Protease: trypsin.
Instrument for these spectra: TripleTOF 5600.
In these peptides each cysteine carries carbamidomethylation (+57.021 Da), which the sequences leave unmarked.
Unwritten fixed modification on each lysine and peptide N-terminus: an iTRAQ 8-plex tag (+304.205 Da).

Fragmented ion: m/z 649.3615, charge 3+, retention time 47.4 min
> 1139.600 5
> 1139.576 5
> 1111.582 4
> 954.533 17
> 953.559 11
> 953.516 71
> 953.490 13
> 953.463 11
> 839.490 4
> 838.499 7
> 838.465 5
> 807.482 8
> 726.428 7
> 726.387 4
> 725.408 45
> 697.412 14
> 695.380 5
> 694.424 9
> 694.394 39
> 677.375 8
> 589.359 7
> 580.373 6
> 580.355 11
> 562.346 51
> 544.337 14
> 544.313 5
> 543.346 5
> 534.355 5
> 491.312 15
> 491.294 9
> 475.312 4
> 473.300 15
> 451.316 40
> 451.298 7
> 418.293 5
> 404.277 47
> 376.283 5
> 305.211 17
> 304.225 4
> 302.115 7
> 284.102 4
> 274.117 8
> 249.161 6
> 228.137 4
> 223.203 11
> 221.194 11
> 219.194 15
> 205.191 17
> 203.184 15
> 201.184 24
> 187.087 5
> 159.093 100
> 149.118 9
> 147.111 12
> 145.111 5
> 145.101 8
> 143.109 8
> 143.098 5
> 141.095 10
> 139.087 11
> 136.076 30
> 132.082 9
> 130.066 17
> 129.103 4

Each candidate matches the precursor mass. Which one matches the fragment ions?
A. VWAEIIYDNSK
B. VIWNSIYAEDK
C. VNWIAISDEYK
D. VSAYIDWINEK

Answer: D

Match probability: 99%
Fragment assignments:
159.093 W immonium
953.516 b6
562.346 b3
404.277 b1
725.408 b4
451.316 y1
694.394 y3
136.076 Y immonium
305.211 intact tag
473.300 b2-H2O
491.312 b2
697.412 a4
544.337 b3-H2O
580.355 y2
677.375 y3-NH3
807.482 y4
838.499 b5
534.355 a3
376.283 a1
1139.600 b7